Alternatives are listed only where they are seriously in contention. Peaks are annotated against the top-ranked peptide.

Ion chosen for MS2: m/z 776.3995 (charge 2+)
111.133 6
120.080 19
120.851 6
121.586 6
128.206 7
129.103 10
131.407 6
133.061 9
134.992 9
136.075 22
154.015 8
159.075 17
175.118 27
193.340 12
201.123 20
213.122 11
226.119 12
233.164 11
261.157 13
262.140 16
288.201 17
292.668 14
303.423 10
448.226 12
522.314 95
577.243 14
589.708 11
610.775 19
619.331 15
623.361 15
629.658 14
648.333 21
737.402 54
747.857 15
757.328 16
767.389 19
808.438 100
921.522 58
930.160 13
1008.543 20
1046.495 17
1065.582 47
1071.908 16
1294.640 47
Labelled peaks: y1 = 175.118, y2 = 288.201, y4 = 522.314, y5 = 623.361, y6 = 737.402, y7 = 808.438, y8 = 921.522, y9 = 1008.543, y10 = 1065.582, y12 = 1294.640, b2 = 159.075, p-18^2+ = 767.389, int(SL) = 201.123
Best candidate: SAVDNGSLANTPHLR 90%
Mods: none | Monoisotopic mass: 1550.7801 Da | Explained intensity: 58% | From protein: Decorin (DCN, P07585) | Order not fixed by the main ion series: S1-A2, D4-N5, P12-H13

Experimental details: Organism(s): Homo sapiens. Frag. method: HCD.